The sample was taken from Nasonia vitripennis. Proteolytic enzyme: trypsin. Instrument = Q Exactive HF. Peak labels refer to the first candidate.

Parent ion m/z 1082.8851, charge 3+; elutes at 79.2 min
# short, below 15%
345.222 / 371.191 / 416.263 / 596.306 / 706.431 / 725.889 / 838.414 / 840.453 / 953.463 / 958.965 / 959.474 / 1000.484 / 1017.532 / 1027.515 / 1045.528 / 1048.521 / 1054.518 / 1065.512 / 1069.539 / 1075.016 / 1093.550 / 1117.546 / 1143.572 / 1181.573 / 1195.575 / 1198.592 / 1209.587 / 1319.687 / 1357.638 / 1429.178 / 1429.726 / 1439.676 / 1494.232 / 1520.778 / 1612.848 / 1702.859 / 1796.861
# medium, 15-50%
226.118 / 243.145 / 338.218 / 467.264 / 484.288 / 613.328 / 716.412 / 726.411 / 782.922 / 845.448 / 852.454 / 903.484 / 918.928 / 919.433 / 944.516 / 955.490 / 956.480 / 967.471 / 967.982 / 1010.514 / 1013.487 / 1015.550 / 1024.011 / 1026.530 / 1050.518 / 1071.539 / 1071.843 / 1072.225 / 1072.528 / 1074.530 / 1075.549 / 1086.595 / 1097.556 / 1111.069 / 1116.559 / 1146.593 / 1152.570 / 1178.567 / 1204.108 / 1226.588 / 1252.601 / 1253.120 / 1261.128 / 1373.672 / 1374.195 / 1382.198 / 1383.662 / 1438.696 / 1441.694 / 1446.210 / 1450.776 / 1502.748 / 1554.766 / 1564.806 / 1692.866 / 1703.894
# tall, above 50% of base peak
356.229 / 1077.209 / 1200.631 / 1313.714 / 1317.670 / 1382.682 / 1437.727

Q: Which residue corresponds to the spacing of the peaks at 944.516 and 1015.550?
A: Gap 71.034: alanine (A), residue mass 71.037.

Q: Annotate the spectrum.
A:
m/z 345.222: y3
m/z 416.263: y4
m/z 716.412: y7
m/z 845.448: y8
m/z 944.516: y9
m/z 1015.550: y10
m/z 1086.595: y11
m/z 1200.631: y12
m/z 1313.714: y13
m/z 1450.776: y14
m/z 725.889: y14++
m/z 1564.806: y15
m/z 782.922: y15++
m/z 1692.866: y16
m/z 903.484: y17++
m/z 1075.549: y20++
m/z 1111.069: y21++
m/z 1146.593: y22++
m/z 1204.108: y23++
m/z 1261.128: y24++
m/z 1317.670: y25++
m/z 1382.198: y26++
m/z 1446.210: y27++
m/z 1502.748: y28++
m/z 243.145: b2
m/z 356.229: b3
m/z 484.288: b4
m/z 613.328: b5
m/z 726.411: b6
m/z 840.453: b7
m/z 955.490: b8
m/z 1026.530: b9
m/z 1097.556: b10
m/z 1198.592: b11
m/z 1441.694: b13
m/z 1554.766: b14
m/z 1796.861: b16
m/z 967.471: b17++
m/z 1024.011: b18++
m/z 1116.559: b20++
m/z 838.414: y16-NH3++
m/z 959.474: y18-NH3++
m/z 1195.575: y23-NH3++
m/z 1252.601: y24-NH3++
m/z 1373.672: y26-NH3++
m/z 1437.727: y27-NH3++
m/z 1494.232: y28-NH3++
m/z 226.118: b2-NH3
m/z 338.218: b3-H2O
m/z 467.264: b4-NH3
m/z 596.306: b5-NH3
m/z 1181.573: b11-NH3
m/z 958.965: b17-NH3++
m/z 1072.528: b19-NH3++
m/z 1143.572: b21-NH3++
m/z 1357.638: b25-H2O++
m/z 1077.209: parent-NH3+++
m/z 371.191: int(LQE)

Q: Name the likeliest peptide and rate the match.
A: NKLQELNDAATNEIQNHLNAAVENSVAGIR (secure)